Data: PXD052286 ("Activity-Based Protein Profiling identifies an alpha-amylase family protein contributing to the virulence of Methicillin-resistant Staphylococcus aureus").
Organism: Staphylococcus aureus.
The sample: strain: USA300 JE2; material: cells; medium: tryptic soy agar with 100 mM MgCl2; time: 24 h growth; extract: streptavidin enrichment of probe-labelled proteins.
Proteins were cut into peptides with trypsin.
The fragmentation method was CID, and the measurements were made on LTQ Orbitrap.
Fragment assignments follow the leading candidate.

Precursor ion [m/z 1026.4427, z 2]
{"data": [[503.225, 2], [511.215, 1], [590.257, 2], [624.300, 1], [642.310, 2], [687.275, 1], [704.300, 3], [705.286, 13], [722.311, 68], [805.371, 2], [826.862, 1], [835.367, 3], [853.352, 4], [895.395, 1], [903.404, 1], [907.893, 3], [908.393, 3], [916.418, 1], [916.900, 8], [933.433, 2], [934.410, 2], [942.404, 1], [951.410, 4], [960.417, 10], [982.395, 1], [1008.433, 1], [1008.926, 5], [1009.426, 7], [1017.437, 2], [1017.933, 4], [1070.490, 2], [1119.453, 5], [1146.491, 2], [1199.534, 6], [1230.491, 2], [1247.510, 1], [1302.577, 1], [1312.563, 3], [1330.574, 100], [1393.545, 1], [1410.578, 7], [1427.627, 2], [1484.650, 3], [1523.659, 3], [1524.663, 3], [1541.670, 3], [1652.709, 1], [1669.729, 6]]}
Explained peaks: y4 at 511.22, y7 at 722.31, y8 at 853.35, y9 at 982.40, y10 at 1119.45, y11 at 1247.51, y12 at 1410.58, y13 at 1523.66, y14 at 1652.71, y14^2 at 826.86, b6 at 642.31, b7 at 805.37, b8 at 933.43, b9 at 1070.49, b10 at 1199.53, b11 at 1330.57, b12 at 1427.63, b13 at 1484.65, b14 at 1541.67, b15 at 1669.73, b15^2 at 835.37, b16^2 at 916.90, b17^2 at 960.42, y7-18 at 704.30, y7-17 at 705.29, y11-17 at 1230.49, y12-17 at 1393.55, b6-18 at 624.30, b11-18 at 1312.56, b16-18^2 at 907.89, b16-17^2 at 908.39, b17-18^2 at 951.41, a11 at 1302.58, precursor-18^2 at 1017.44, precursor-17^2 at 1017.93, PGGQY internal at 503.23, PGGQYS internal at 590.26, y13 iso1 at 1524.66
Best candidate: SPNTEIYQHEMPGGQYSN, near certain, 99%
Mods: none
Elemental formula: C87H126N24O32S
Precursor error: +0.9 ppm
Explained intensity: 93%
Protein: Pyruvate carboxylase (pycA, A0A0H3JRU9)
Location: 824-841
Neutral mass: 2050.871 Da